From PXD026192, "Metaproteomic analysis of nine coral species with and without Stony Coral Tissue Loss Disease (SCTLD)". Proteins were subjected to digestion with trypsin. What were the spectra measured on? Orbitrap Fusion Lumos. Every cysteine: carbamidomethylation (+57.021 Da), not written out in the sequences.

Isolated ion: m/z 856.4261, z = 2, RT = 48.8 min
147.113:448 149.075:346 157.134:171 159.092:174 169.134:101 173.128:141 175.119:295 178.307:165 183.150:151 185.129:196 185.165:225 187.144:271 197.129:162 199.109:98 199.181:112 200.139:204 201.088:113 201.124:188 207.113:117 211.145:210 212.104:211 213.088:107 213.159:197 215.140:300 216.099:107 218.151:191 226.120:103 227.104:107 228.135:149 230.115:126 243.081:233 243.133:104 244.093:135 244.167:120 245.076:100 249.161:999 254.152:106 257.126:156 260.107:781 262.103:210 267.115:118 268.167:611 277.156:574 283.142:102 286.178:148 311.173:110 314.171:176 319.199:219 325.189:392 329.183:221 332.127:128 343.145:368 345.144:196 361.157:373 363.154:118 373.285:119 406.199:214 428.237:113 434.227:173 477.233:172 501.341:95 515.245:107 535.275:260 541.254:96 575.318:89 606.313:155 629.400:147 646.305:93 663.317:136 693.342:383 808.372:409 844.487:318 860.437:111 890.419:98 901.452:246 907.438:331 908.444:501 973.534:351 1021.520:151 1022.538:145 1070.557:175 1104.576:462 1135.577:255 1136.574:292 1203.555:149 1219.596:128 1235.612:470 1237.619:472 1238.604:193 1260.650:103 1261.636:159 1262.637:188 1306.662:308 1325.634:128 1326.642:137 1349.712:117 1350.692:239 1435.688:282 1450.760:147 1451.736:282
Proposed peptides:
  YLEAMMESQQQLIK, 99%
Modifications: none
Chemical formula: C74H122N18O24S2
Monoisotopic mass: 1710.8321 Da
Precursor mass error: +3.3 ppm
Bond coverage: 10 of 13
Measured neutral mass: 1710.838 Da
Residues the ladder does not order: Y1-L2, S8-Q9
Peak assignments: y1 = 147.113, a2 = 249.161, b2 = 277.156, internal LEA = 314.171, internal EAM = 332.127, internal ESQ = 345.144, y3 = 373.285, b3 = 406.199, b4 = 477.233, y4 = 501.341, y5 = 629.400, y7 = 844.487, y8 = 973.534, y9 = 1104.576, y10 = 1235.612, y11 = 1306.662, y12 = 1435.688